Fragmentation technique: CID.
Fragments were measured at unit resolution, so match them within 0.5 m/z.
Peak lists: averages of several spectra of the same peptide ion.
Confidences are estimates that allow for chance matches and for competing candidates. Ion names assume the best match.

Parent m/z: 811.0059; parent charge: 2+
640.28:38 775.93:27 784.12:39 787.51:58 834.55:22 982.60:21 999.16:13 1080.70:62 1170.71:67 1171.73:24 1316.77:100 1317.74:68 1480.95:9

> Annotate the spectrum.
834.55 -> y5 | 1080.70 -> y7 | 640.28 -> b3 | 787.51 -> b4 | 1170.71 -> b8 | 1171.73 -> b8 isotope

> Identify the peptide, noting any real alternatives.
[iTRAQ8plex]-HVVFGQVVK[iTRAQ8plex] - 98%

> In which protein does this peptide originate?
Peptidyl-prolyl cis-trans isomerase CYP18-4 (CYP18-4, Q42406), residues 133 to 141.